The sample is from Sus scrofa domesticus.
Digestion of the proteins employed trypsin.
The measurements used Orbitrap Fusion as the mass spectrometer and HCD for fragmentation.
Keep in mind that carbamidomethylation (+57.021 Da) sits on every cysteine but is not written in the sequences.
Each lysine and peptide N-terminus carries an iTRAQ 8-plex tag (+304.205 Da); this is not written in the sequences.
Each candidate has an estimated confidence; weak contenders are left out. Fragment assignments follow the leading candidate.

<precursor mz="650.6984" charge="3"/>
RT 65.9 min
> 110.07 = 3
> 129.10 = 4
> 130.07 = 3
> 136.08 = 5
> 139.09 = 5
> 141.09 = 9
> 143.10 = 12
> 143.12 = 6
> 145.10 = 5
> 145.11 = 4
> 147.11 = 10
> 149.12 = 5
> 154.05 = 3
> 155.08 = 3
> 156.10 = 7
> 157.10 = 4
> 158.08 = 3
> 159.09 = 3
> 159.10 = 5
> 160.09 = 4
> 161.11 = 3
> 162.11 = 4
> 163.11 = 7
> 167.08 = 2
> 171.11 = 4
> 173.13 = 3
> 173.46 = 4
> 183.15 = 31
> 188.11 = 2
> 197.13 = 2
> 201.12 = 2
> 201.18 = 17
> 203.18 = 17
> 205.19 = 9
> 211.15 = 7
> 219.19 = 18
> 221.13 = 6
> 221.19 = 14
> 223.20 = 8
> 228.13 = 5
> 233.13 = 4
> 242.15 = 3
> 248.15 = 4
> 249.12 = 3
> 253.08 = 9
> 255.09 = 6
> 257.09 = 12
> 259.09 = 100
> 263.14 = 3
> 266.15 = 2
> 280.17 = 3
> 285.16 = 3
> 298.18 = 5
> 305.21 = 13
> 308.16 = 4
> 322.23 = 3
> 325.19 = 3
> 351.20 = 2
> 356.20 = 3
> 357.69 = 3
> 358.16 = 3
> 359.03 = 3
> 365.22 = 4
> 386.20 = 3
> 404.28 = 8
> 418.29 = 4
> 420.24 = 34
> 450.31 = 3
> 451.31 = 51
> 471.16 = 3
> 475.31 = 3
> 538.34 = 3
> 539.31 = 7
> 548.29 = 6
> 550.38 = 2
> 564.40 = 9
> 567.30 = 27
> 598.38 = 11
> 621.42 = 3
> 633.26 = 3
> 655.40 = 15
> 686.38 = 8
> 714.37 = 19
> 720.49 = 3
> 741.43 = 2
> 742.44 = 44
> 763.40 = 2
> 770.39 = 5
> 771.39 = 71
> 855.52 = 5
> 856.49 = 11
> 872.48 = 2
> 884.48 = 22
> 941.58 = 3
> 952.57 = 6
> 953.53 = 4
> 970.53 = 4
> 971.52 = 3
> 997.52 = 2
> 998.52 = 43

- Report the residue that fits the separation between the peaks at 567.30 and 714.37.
  For a gap of 147.07, the match is phenylalanine (F), with residue mass 147.07.

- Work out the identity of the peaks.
  y1 (451.31) | y2 (598.38) | y3 (655.40) | y4 (742.44) | y5 (855.52) | y6 (952.57) | b1 (420.24) | b2 (567.30) | b3 (714.37) | b4 (771.39) | b5 (884.48) | b6 (998.52) | a2 (539.31) | a3 (686.38) | a6 (970.53) | internal-PIS-18 (280.17) | internal-GIN (285.16) | internal-PIS (298.18)

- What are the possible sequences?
  DFFGINPISGFK, probability 99%